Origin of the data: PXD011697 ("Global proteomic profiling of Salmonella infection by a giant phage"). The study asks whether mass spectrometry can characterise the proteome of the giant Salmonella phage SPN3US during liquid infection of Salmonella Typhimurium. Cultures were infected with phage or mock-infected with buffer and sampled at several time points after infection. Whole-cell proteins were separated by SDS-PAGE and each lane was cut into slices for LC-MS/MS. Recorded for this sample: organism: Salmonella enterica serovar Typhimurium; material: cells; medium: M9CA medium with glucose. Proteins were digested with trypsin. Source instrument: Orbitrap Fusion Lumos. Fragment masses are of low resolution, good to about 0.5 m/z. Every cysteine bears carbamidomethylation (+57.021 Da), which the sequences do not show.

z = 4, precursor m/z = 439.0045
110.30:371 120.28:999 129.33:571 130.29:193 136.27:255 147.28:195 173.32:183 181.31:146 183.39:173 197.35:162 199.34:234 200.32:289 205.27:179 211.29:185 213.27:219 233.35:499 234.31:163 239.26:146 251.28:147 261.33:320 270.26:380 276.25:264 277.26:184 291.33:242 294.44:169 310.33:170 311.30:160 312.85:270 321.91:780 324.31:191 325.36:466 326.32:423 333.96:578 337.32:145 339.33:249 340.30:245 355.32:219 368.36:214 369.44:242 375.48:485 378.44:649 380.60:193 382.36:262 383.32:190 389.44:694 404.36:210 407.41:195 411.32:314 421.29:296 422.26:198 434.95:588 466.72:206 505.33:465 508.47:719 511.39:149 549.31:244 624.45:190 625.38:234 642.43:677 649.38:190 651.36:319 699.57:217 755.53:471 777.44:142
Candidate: NLKPDGLFLLHTIGSK
Reliability: 99%
Competing matches: none found
Mods: none
Chemical formula: C81H133N21O22
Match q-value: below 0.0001
Observed mass: 1751.989 Da
Fragment matches:
m/z 147.28: y1 +K
m/z 291.33: y3 +GS
m/z 404.36: y4 +I
m/z 505.33: y5 +T
m/z 642.43: y6 +H
m/z 321.91: y6 2+
m/z 755.53: y7 +L
m/z 378.44: y7 2+
m/z 508.47: y9 2+ +FL
m/z 651.36: y12 2+ +DGL
m/z 699.57: y13 2+ +P
m/z 339.33: b3-NH3 or y9 3+
m/z 110.30: Imm-H
m/z 120.28: Imm-F